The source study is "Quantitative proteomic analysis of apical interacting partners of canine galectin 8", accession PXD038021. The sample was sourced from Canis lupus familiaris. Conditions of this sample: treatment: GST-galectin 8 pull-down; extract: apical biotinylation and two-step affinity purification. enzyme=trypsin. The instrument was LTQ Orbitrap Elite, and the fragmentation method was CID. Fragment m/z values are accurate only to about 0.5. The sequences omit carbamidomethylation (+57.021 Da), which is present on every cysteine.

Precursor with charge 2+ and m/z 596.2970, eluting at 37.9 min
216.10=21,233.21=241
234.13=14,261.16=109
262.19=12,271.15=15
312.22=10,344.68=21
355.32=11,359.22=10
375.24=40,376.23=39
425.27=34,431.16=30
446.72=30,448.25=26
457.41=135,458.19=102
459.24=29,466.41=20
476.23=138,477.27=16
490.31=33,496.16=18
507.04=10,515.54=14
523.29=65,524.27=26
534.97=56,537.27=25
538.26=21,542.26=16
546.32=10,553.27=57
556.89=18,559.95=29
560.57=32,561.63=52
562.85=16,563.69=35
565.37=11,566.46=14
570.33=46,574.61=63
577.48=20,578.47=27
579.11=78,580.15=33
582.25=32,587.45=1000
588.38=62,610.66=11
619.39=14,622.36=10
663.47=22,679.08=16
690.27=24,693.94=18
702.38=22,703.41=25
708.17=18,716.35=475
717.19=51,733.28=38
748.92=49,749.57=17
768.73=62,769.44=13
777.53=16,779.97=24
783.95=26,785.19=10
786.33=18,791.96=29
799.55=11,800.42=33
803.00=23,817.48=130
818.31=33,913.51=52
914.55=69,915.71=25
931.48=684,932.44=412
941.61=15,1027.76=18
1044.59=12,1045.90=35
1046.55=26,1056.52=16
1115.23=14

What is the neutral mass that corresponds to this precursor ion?
Result 1190.579 Da; calc: (m/z − 1.00728) × 2.

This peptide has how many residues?
10 residues in total.

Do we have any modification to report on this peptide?
No reportable modification.

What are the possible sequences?
FINTPEDLDK
Est. probability: 0.99
Also possible: none

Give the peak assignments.
233.21: a2
261.16: b2
448.25: a4
457.41: y8-H2O++
476.23: b4
477.27: b4 M+1
490.31: y4
587.45: precursor-H2O++
702.38: b6
716.35: y6
717.19: y6 M+1
817.48: y7 or b7
931.48: y8
932.44: y8 M+1

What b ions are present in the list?
b2, b4 and b6.